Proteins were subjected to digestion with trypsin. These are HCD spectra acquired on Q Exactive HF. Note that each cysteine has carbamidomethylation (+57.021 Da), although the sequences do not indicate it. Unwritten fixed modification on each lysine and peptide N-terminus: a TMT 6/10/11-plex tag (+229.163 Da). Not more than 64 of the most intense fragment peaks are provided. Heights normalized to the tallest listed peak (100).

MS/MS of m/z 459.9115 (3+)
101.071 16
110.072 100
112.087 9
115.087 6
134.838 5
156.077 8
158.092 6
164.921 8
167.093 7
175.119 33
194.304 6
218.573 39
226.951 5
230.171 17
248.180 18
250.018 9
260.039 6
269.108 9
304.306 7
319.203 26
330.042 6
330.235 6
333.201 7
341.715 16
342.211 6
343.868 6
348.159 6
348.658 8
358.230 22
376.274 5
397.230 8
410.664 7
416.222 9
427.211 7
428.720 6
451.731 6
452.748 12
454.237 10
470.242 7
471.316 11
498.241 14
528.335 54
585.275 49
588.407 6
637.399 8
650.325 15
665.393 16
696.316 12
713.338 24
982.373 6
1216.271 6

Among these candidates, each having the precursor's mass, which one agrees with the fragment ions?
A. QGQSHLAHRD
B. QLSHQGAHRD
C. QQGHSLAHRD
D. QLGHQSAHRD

The answer is D.

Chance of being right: 99%
Marked peaks:
* 427.21 = y(3)
* 498.24 = y(4)
* 585.28 = y(5)
* 713.34 = y(6)
* 358.23 = b(1)
* 471.32 = b(2)
* 528.34 = b(3)
* 665.39 = b(4)
* 333.20 = b(4)++
* 397.23 = b(5)++
* 348.66 = y(6)-NH3++
* 330.24 = a(1)
* 637.40 = a(4)
* 454.24 = prec-NH3+++
* 101.07 = imm(Q)
* 110.07 = imm(H)
* 112.09 = imm(R-NH3)
* 230.17 = cleaved tag